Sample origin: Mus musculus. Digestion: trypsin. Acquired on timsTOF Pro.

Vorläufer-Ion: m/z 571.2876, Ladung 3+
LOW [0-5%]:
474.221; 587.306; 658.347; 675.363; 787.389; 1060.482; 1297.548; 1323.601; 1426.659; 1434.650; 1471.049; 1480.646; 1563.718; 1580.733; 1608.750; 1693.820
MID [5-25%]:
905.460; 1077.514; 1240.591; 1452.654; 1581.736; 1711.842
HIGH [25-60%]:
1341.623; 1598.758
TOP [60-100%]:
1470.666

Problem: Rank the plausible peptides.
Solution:
#1 IKETYGDTEAIC[Carbamidomethyl]RR [0.99]

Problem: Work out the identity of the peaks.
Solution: 675.363 [y5] | 905.460 [y7] | 1077.514 [y9] | 1240.591 [y10] | 1341.623 [y11] | 1470.666 [y12] | 1598.758 [y13] | 474.221 [y3-NH3] | 587.306 [y4-NH3] | 658.347 [y5-NH3] | 787.389 [y6-NH3] | 1060.482 [y9-NH3] | 1323.601 [y11-H2O] | 1452.654 [y12-H2O] | 1580.733 [y13-H2O] | 1581.736 [y13-NH3] | 1711.842 [parent]

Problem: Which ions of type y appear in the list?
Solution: y5, y7, y9, y10, y11, y12 and y13.